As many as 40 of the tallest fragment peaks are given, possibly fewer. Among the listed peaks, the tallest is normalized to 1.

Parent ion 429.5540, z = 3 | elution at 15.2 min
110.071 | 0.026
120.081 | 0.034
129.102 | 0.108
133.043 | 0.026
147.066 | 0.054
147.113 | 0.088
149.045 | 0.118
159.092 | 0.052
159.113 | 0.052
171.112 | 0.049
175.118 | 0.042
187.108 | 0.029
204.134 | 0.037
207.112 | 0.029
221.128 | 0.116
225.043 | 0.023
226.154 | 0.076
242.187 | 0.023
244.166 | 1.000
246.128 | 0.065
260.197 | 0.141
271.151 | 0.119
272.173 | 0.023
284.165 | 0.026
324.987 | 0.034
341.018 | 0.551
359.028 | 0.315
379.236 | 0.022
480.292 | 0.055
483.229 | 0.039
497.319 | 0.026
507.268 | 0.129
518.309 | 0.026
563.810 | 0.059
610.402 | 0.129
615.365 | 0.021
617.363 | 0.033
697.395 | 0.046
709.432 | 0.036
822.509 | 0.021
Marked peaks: y1 +R (175.118); y2 +P (272.173); y7 (697.395); y9²⁺ +C(+57.02)R (507.268); y10²⁺ +L (563.810); y4-NH3²⁺ (207.112); a1 (133.043); a2 (246.128)
Suggested sequence: C(+57.02)LC(+57.02)RPGLTGPR
Chance of being right: 90%
Calculated monoisotopic mass: 1285.6383 Da | Precursor mass error: +1.4 ppm | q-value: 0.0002 | Protein match: Laminin subunit beta 3 (LAMB3, F1MMK1) | Location: 553-563 | Species: Bos taurus | Observed mass: 1285.640 Da | Residues whose order the peaks leave open: C3-R4, P5-G9

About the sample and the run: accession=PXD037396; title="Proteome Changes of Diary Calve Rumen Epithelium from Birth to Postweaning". Taxonomy: Bos taurus. Experimental condition: strain: Holstein; material: rumen epithelium. Proteins were cut into peptides with trypsin. Setup: Q Exactive HF, HCD.